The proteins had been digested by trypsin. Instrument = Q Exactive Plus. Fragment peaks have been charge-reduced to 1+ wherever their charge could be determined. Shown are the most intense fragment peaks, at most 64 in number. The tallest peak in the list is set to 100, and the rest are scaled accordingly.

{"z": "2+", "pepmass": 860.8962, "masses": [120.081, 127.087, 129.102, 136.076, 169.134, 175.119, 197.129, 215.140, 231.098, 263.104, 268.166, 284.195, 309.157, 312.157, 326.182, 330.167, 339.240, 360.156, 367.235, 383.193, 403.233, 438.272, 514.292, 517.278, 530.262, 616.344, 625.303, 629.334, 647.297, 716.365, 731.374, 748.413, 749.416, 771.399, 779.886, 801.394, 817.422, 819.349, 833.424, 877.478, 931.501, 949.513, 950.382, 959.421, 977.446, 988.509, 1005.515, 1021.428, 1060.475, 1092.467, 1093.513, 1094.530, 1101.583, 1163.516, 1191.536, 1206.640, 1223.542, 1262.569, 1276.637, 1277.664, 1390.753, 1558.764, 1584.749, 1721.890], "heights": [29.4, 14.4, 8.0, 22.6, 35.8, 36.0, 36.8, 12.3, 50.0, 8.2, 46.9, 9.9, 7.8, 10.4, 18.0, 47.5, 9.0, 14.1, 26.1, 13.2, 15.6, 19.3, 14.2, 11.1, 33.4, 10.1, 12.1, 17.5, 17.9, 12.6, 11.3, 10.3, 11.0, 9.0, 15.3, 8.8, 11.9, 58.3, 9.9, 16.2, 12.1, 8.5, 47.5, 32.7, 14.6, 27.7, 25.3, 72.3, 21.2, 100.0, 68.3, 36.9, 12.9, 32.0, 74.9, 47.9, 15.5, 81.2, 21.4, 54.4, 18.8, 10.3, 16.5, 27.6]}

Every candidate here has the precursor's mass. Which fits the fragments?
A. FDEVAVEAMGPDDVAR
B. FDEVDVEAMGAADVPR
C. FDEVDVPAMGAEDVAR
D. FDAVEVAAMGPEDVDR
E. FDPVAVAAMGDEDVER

Candidate E: FDPVAVAAMGDEDVER. Ion matches (b and y): 3 for A, 2 for B, 2 for C, 3 for D and 14 for E.

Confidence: 99%
Ions assigned: 1092.467 (y10); 1262.569 (y12); 1191.536 (y11); 1021.428 (y9); 819.349 (y7); 950.382 (y8); 268.166 (internal PVA); 175.119 (y1); 530.262 (b5); 120.081 (Imm-F); 367.235 (internal PVAV); 438.272 (internal PVAVA); 647.297 (y5); 629.334 (b6); 403.233 (y3); 360.156 (b3); 383.193 (internal DPVA); 312.157 (internal DPV); 771.399 (b8); 263.104 (b2)